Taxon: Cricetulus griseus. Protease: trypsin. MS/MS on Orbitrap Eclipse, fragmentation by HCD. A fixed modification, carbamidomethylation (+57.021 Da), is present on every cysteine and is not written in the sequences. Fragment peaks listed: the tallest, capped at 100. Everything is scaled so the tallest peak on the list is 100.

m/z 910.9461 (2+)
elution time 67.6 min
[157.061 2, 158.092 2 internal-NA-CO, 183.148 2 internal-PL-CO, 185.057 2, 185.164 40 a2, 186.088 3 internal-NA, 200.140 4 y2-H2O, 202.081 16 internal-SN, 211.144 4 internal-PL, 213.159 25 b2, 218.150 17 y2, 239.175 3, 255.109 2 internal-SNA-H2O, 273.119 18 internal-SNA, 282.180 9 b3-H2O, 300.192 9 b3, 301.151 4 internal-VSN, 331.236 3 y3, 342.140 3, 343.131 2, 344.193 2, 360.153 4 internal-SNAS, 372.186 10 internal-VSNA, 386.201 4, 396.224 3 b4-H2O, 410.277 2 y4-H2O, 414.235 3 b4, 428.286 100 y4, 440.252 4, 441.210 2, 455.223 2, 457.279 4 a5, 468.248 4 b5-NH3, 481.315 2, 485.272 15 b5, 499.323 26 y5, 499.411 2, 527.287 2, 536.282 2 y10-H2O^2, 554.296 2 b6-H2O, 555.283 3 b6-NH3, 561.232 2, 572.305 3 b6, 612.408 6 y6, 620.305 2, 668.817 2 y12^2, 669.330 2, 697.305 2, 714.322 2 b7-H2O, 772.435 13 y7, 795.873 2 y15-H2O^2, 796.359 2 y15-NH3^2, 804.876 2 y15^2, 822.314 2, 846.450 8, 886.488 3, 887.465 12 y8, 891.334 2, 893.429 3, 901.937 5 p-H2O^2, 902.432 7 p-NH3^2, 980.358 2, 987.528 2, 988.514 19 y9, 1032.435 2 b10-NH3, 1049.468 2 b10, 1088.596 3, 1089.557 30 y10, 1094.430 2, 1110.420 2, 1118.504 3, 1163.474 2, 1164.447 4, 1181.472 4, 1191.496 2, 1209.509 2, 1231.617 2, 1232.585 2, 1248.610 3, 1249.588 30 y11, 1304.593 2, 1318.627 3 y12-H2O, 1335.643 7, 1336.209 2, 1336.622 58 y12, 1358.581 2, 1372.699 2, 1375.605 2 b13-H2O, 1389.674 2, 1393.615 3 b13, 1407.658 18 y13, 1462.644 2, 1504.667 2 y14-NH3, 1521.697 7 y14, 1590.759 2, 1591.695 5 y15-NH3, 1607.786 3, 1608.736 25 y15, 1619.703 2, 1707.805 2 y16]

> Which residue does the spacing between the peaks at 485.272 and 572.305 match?
They sit 87.033 apart, and that matches serine (S) (residue mass 87.032).

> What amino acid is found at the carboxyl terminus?
Lysine [K].

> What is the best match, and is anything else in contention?
IVSNASCTTDCLAPLAK
Estimated probability: 99%